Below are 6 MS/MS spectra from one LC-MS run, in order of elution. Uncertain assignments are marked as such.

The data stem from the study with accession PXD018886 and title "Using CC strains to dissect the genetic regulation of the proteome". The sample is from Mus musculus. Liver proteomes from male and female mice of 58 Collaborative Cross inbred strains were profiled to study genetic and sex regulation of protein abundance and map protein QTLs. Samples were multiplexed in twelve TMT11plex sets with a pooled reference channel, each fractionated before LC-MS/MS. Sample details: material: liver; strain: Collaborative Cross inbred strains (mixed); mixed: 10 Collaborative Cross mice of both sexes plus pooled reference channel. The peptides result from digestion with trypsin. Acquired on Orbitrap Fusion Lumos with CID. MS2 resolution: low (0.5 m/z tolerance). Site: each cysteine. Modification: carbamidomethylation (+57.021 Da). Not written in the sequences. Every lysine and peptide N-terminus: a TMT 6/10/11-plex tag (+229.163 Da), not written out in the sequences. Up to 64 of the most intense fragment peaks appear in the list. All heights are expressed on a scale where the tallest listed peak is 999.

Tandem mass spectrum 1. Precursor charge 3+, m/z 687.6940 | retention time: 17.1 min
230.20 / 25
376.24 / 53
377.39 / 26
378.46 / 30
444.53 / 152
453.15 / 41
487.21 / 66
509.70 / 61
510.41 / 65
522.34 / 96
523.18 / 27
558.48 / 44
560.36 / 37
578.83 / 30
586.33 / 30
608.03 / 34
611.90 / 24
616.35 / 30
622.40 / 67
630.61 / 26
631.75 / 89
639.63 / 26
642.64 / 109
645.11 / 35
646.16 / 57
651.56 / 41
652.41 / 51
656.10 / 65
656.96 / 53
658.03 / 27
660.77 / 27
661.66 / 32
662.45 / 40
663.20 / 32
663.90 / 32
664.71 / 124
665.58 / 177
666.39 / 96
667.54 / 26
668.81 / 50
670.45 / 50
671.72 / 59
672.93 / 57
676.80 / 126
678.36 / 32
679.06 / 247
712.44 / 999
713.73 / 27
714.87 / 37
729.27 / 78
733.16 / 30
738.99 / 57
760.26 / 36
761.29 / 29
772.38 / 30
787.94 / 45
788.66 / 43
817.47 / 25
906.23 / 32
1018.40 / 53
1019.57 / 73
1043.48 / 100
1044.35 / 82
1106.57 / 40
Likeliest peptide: SSAESTLLPSVAEQQER, probability 90%
Assigned peaks:
230.20 / 25 unknown
376.24 / 53 a2+
377.39 / 26 unknown
378.46 / 30 unknown
444.53 / 152 unknown
453.15 / 41 unknown
487.21 / 66 unknown
509.70 / 61 unknown
510.41 / 65 unknown
522.34 / 96 y9++
523.18 / 27 unknown
558.48 / 44 unknown
560.36 / 37 y4+
578.83 / 30 y10++
586.33 / 30 b4-H2O+
608.03 / 34 unknown
611.90 / 24 unknown
616.35 / 30 unknown
622.40 / 67 unknown
630.61 / 26 unknown
631.75 / 89 unknown
639.63 / 26 unknown
642.64 / 109 b11-H2O++
645.11 / 35 unknown
646.16 / 57 unknown
651.56 / 41 unknown
652.41 / 51 unknown
656.10 / 65 unknown
656.96 / 53 unknown
658.03 / 27 unknown
660.77 / 27 unknown
661.66 / 32 unknown
662.45 / 40 unknown
663.20 / 32 unknown
663.90 / 32 unknown
664.71 / 124 unknown
665.58 / 177 unknown
666.39 / 96 unknown
667.54 / 26 unknown
668.81 / 50 unknown
670.45 / 50 unknown
671.72 / 59 unknown
672.93 / 57 unknown
676.80 / 126 y12-H2O++
678.36 / 32 unknown
679.06 / 247 unknown
712.44 / 999 unknown
713.73 / 27 unknown
714.87 / 37 unknown
729.27 / 78 unknown
733.16 / 30 unknown
738.99 / 57 unknown
760.26 / 36 y6+
761.29 / 29 unknown
772.38 / 30 unknown
787.94 / 45 unknown
788.66 / 43 unknown
817.47 / 25 unknown
906.23 / 32 unknown
1018.40 / 53 unknown
1019.57 / 73 unknown
1043.48 / 100 y9+
1044.35 / 82 y9+ 13C
1106.57 / 40 unknown

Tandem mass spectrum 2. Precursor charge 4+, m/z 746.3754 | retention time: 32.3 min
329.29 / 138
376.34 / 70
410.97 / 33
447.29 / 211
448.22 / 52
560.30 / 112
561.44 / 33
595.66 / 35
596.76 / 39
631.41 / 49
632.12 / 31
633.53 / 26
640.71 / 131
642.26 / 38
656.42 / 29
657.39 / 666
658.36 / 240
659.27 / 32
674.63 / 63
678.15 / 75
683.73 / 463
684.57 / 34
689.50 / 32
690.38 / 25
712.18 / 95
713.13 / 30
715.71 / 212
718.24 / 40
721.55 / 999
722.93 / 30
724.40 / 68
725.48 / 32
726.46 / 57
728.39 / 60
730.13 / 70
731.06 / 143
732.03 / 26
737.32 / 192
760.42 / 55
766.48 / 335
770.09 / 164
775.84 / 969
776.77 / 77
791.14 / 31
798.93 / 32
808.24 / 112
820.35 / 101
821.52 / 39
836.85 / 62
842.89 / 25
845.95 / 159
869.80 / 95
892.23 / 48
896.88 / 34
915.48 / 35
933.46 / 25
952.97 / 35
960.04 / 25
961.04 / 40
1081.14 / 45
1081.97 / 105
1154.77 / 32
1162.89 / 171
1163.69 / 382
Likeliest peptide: NSINEMESESQAASVTSSLPM[Oxidation]PAK, probability 25%; else NSINEM[Oxidation]ESESQAASVTSSLPMPAK, probability 20%; else another sequence or form, probability 55%
Assigned peaks for the first candidate:
329.29 / 138 unknown
376.34 / 70 y1+
410.97 / 33 unknown
447.29 / 211 y2+
448.22 / 52 y2+ 13C
560.30 / 112 unknown
561.44 / 33 unknown
595.66 / 35 unknown
596.76 / 39 unknown
631.41 / 49 unknown
632.12 / 31 unknown
633.53 / 26 unknown
640.71 / 131 unknown
642.26 / 38 unknown
656.42 / 29 unknown
657.39 / 666 unknown
658.36 / 240 unknown
659.27 / 32 unknown
674.63 / 63 unknown
678.15 / 75 unknown
683.73 / 463 unknown
684.57 / 34 unknown
689.50 / 32 unknown
690.38 / 25 unknown
712.18 / 95 unknown
713.13 / 30 unknown
715.71 / 212 unknown
718.24 / 40 unknown
721.55 / 999 unknown
722.93 / 30 unknown
724.40 / 68 unknown
725.48 / 32 unknown
726.46 / 57 unknown
728.39 / 60 unknown
730.13 / 70 unknown
731.06 / 143 unknown
732.03 / 26 unknown
737.32 / 192 unknown
760.42 / 55 unknown
766.48 / 335 b12-H2O++
770.09 / 164 unknown
775.84 / 969 b12++
776.77 / 77 unknown
791.14 / 31 unknown
798.93 / 32 unknown
808.24 / 112 unknown
820.35 / 101 unknown
821.52 / 39 unknown
836.85 / 62 unknown
842.89 / 25 unknown
845.95 / 159 unknown
869.80 / 95 unknown
892.23 / 48 unknown
896.88 / 34 unknown
915.48 / 35 unknown
933.46 / 25 unknown
952.97 / 35 unknown
960.04 / 25 unknown
961.04 / 40 unknown
1081.14 / 45 unknown
1081.97 / 105 unknown
1154.77 / 32 unknown
1162.89 / 171 y20++
1163.69 / 382 unknown

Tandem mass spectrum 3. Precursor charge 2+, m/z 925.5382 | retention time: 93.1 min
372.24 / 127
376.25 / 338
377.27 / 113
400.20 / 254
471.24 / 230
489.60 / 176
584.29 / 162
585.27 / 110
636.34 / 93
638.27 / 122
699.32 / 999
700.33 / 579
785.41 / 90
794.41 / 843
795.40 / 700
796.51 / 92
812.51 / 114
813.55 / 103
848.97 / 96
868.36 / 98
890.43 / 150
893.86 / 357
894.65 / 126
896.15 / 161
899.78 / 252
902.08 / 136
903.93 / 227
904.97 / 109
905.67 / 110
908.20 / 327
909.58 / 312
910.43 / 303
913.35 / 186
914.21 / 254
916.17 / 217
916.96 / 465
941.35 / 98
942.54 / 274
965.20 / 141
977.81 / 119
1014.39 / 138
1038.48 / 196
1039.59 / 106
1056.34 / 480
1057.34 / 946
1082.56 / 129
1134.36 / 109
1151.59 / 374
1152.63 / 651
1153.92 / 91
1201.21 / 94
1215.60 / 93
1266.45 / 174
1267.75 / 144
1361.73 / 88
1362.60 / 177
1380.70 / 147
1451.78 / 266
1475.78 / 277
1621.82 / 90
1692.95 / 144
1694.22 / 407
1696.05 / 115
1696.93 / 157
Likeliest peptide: GLALDLEDGTFIK, probability 99%
Assigned peaks:
372.24 / 127 a2+
376.25 / 338 y1+
377.27 / 113 y1+ 13C
400.20 / 254 b2+
471.24 / 230 b3+
489.60 / 176 unknown
584.29 / 162 b4+
585.27 / 110 unknown
636.34 / 93 y3+
638.27 / 122 unknown
699.32 / 999 b5+
700.33 / 579 b5+ 13C
785.41 / 90 unknown
794.41 / 843 y5+
795.40 / 700 unknown
796.51 / 92 unknown
812.51 / 114 b6+
813.55 / 103 unknown
848.97 / 96 unknown
868.36 / 98 unknown
890.43 / 150 unknown
893.86 / 357 unknown
894.65 / 126 unknown
896.15 / 161 unknown
899.78 / 252 unknown
902.08 / 136 unknown
903.93 / 227 unknown
904.97 / 109 unknown
905.67 / 110 unknown
908.20 / 327 unknown
909.58 / 312 y6+
910.43 / 303 unknown
913.35 / 186 unknown
914.21 / 254 unknown
916.17 / 217 unknown
916.96 / 465 unknown
941.35 / 98 b7+
942.54 / 274 unknown
965.20 / 141 unknown
977.81 / 119 unknown
1014.39 / 138 unknown
1038.48 / 196 y7+
1039.59 / 106 y7+ 13C
1056.34 / 480 unknown
1057.34 / 946 unknown
1082.56 / 129 unknown
1134.36 / 109 unknown
1151.59 / 374 y8+
1152.63 / 651 unknown
1153.92 / 91 unknown
1201.21 / 94 unknown
1215.60 / 93 unknown
1266.45 / 174 unknown
1267.75 / 144 unknown
1361.73 / 88 b11+ or y10-H2O+
1362.60 / 177 unknown
1380.70 / 147 unknown
1451.78 / 266 unknown
1475.78 / 277 unknown
1621.82 / 90 unknown
1692.95 / 144 unknown
1694.22 / 407 unknown
1696.05 / 115 unknown
1696.93 / 157 unknown

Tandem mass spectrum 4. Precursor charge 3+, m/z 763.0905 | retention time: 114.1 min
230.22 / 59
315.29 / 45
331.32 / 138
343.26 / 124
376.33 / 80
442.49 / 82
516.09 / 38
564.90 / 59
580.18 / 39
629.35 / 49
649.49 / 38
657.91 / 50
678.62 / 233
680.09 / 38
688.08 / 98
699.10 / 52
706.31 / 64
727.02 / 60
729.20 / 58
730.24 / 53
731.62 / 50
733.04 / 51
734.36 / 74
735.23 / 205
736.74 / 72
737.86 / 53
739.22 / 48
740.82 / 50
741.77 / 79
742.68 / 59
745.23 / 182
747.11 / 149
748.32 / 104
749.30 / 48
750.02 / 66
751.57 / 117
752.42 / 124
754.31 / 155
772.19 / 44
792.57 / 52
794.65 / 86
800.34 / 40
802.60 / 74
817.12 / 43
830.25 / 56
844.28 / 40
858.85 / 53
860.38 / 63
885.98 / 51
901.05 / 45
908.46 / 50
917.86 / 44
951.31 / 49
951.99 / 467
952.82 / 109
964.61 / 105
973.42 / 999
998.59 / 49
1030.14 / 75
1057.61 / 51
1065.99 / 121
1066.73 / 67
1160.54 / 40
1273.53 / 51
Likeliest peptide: IPASMTAEELTLEILDRR, probability 90%
Assigned peaks:
230.22 / 59 unknown
315.29 / 45 a1+
331.32 / 138 y2+
343.26 / 124 b1+
376.33 / 80 unknown
442.49 / 82 unknown
516.09 / 38 unknown
564.90 / 59 y9++
580.18 / 39 unknown
629.35 / 49 y10++
649.49 / 38 unknown
657.91 / 50 unknown
678.62 / 233 b11-H2O++
680.09 / 38 unknown
688.08 / 98 unknown
699.10 / 52 unknown
706.31 / 64 unknown
727.02 / 60 unknown
729.20 / 58 unknown
730.24 / 53 unknown
731.62 / 50 unknown
733.04 / 51 unknown
734.36 / 74 unknown
735.23 / 205 b12-H2O++
736.74 / 72 unknown
737.86 / 53 unknown
739.22 / 48 unknown
740.82 / 50 unknown
741.77 / 79 unknown
742.68 / 59 unknown
745.23 / 182 unknown
747.11 / 149 unknown
748.32 / 104 unknown
749.30 / 48 unknown
750.02 / 66 unknown
751.57 / 117 unknown
752.42 / 124 unknown
754.31 / 155 unknown
772.19 / 44 unknown
792.57 / 52 unknown
794.65 / 86 unknown
800.34 / 40 unknown
802.60 / 74 unknown
817.12 / 43 unknown
830.25 / 56 unknown
844.28 / 40 unknown
858.85 / 53 unknown
860.38 / 63 unknown
885.98 / 51 unknown
901.05 / 45 unknown
908.46 / 50 unknown
917.86 / 44 unknown
951.31 / 49 unknown
951.99 / 467 unknown
952.82 / 109 unknown
964.61 / 105 unknown
973.42 / 999 y17++
998.59 / 49 y8-NH3+
1030.14 / 75 unknown
1057.61 / 51 unknown
1065.99 / 121 unknown
1066.73 / 67 unknown
1160.54 / 40 unknown
1273.53 / 51 unknown

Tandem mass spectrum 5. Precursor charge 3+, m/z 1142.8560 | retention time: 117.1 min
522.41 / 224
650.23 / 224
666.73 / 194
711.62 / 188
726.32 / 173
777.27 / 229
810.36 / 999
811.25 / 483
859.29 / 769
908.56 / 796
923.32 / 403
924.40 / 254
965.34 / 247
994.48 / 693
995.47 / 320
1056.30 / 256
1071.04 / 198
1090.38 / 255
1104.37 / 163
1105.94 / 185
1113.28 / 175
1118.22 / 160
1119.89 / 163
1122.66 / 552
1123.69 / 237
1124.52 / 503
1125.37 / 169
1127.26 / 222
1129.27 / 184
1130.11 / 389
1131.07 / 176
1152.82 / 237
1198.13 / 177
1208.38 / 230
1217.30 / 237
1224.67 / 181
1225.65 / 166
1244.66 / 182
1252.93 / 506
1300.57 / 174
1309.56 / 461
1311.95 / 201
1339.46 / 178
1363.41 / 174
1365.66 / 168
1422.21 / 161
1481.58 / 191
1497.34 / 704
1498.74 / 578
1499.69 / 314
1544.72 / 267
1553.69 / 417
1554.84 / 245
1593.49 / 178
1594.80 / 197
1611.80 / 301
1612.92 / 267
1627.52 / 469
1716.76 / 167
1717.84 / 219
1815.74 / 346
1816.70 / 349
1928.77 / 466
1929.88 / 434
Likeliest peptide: APAQENSYDCGMYVICNTEALCQSLFR, probability 99%
Assigned peaks:
522.41 / 224 y4+
650.23 / 224 y5+
666.73 / 194 unknown
711.62 / 188 unknown
726.32 / 173 b5+
777.27 / 229 unknown
810.36 / 999 y6+
811.25 / 483 y6+ 13C
859.29 / 769 b13++
908.56 / 796 b14++
923.32 / 403 y7+
924.40 / 254 y7+ 13C
965.34 / 247 b15++
994.48 / 693 y8+
995.47 / 320 y8+ 13C
1056.30 / 256 unknown
1071.04 / 198 unknown
1090.38 / 255 b8+
1104.37 / 163 unknown
1105.94 / 185 unknown
1113.28 / 175 unknown
1118.22 / 160 unknown
1119.89 / 163 unknown
1122.66 / 552 unknown
1123.69 / 237 unknown
1124.52 / 503 unknown
1125.37 / 169 unknown
1127.26 / 222 unknown
1129.27 / 184 unknown
1130.11 / 389 unknown
1131.07 / 176 unknown
1152.82 / 237 b18++
1198.13 / 177 unknown
1208.38 / 230 unknown
1217.30 / 237 b19++
1224.67 / 181 y10+
1225.65 / 166 y10+ 13C
1244.66 / 182 unknown
1252.93 / 506 b20++
1300.57 / 174 unknown
1309.56 / 461 b21++
1311.95 / 201 unknown
1339.46 / 178 unknown
1363.41 / 174 unknown
1365.66 / 168 b10+
1422.21 / 161 unknown
1481.58 / 191 y12-NH3+
1497.34 / 704 unknown
1498.74 / 578 y12+
1499.69 / 314 y12+ 13C
1544.72 / 267 unknown
1553.69 / 417 unknown
1554.84 / 245 unknown
1593.49 / 178 unknown
1594.80 / 197 unknown
1611.80 / 301 y13+
1612.92 / 267 y13+ 13C
1627.52 / 469 unknown
1716.76 / 167 b13+
1717.84 / 219 b13+ 13C
1815.74 / 346 b14+
1816.70 / 349 b14+ 13C
1928.77 / 466 b15+
1929.88 / 434 b15+ 13C

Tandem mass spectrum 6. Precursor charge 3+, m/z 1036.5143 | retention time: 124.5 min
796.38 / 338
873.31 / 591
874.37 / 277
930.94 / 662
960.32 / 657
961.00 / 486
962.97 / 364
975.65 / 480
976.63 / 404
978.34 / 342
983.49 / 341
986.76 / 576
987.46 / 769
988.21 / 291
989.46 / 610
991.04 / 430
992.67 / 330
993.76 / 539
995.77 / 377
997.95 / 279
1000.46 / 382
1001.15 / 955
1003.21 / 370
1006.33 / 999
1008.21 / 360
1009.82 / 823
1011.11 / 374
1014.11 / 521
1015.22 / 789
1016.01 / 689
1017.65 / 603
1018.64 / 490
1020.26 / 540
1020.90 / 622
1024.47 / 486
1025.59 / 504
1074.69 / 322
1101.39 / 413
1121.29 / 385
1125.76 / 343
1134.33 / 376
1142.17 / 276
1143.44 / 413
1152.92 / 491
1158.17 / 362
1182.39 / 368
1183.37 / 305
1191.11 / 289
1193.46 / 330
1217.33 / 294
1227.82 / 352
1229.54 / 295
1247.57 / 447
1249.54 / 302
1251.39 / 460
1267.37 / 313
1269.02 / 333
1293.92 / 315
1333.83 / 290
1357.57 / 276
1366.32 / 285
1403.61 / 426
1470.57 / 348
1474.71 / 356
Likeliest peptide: DVQSTLSPGDQLYQVIQSWEHYRE, probability 99%
Assigned peaks:
796.38 / 338 unknown
873.31 / 591 b6+
874.37 / 277 b6+ 13C
930.94 / 662 b15++
960.32 / 657 b7+
961.00 / 486 unknown
962.97 / 364 unknown
975.65 / 480 unknown
976.63 / 404 unknown
978.34 / 342 unknown
983.49 / 341 unknown
986.76 / 576 unknown
987.46 / 769 unknown
988.21 / 291 unknown
989.46 / 610 unknown
991.04 / 430 unknown
992.67 / 330 unknown
993.76 / 539 unknown
995.77 / 377 unknown
997.95 / 279 y15++
1000.46 / 382 unknown
1001.15 / 955 unknown
1003.21 / 370 unknown
1006.33 / 999 y7+
1008.21 / 360 unknown
1009.82 / 823 unknown
1011.11 / 374 unknown
1014.11 / 521 unknown
1015.22 / 789 unknown
1016.01 / 689 unknown
1017.65 / 603 unknown
1018.64 / 490 unknown
1020.26 / 540 unknown
1020.90 / 622 unknown
1024.47 / 486 unknown
1025.59 / 504 unknown
1074.69 / 322 y17++
1101.39 / 413 unknown
1121.29 / 385 unknown
1125.76 / 343 unknown
1134.33 / 376 y8+
1142.17 / 276 unknown
1143.44 / 413 unknown
1152.92 / 491 unknown
1158.17 / 362 unknown
1182.39 / 368 unknown
1183.37 / 305 unknown
1191.11 / 289 unknown
1193.46 / 330 unknown
1217.33 / 294 unknown
1227.82 / 352 unknown
1229.54 / 295 b10+
1247.57 / 447 y9+
1249.54 / 302 unknown
1251.39 / 460 unknown
1267.37 / 313 unknown
1269.02 / 333 unknown
1293.92 / 315 unknown
1333.83 / 290 unknown
1357.57 / 276 b11+
1366.32 / 285 unknown
1403.61 / 426 unknown
1470.57 / 348 b12+
1474.71 / 356 y11+